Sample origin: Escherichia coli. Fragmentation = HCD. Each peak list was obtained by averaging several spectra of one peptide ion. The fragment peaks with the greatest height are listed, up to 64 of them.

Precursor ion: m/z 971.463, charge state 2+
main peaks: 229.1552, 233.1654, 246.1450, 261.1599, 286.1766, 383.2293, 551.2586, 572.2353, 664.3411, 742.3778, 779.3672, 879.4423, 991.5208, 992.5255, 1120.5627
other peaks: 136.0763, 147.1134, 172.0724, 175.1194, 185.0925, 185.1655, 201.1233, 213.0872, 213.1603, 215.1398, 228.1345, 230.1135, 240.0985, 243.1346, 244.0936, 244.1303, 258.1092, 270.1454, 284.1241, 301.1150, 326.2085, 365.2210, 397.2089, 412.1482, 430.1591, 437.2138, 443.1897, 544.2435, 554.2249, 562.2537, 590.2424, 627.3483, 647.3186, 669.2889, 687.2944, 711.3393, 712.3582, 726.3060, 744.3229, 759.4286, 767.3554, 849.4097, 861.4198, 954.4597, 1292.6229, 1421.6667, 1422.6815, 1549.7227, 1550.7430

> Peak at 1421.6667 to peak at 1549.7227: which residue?
The two peaks differ by 128.0560; this matches glutamine (Q), residue mass 128.0586.

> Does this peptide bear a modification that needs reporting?
Yes, list deamidation on N12.

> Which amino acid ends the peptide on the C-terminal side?
Asparagine (N).

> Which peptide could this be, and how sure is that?
LGEHNIDVLEGN[Deamidated]EQFIN
Estimated probability: 0.99

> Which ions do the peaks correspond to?
y2+ = 246.1450 | b4+ = 437.2138 | b5+ = 551.2586 | b6+ = 664.3411 | b7+ = 779.3672 | b9+ = 991.5208 | b10+ = 1120.5627 | b12+ = 1292.6229 | b13+ = 1421.6667 | b13++ = 711.3393 | b14+ = 1549.7227 | y2-H2O+ = 228.1345 | b6-NH3+ = 647.3186 | b8-NH3+ = 861.4198 | int. GN[Deamidated]EQ = 430.1591 | b9+ isotope = 992.5255 | b13+ isotope = 1422.6815 | b14+ isotope = 1550.7430

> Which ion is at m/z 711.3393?
What appears at m/z 711.3393 is b13++, namely the first 13 residues (LGEHNIDVLEGNE), charge 2+.